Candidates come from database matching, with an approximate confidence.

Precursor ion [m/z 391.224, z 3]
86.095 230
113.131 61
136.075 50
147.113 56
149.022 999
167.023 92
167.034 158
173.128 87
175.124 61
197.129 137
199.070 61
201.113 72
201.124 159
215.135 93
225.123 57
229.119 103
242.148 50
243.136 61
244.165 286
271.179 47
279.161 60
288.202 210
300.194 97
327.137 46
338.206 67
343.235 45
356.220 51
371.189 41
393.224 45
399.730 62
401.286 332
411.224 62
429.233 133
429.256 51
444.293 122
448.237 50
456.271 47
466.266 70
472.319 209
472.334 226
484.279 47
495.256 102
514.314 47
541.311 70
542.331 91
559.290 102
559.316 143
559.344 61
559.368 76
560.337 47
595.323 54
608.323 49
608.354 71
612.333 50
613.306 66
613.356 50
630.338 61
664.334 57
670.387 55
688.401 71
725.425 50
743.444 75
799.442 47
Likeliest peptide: SLVEIADTVPK
Certainty: confident, 98%
Mods: none | Formula: C52H90N12O18 | Matched intensity: 24% | Backbone bonds with an ion: 8 of 10 | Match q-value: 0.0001 | Observed mass: 1170.650 Da
Explained peaks: 86.10 imm L/I; 147.11 y1; 173.13 a2; 201.12 b2; 244.17 y2; 300.19 b3; 343.24 y3; 411.22 b4-H2O; 429.23 b4; 559.32 y5; 612.33 y6-H2O; 613.36 b6; 630.34 y6; 725.43 y7-H2O; 743.44 y7
Likely also present: ELLQESALIR/3 at m/z 391.23, with 243.14 b2; 288.20 y2; 356.22 b3; 401.29 y3; 484.28 b4; 688.40 y6

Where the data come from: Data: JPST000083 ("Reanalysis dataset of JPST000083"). Biological source: Homo sapiens. The sample: strain: 414C2 induced pluripotent stem cell line; material: cells. Proteolysis: trypsin. Analysis was carried out on TripleTOF 5600.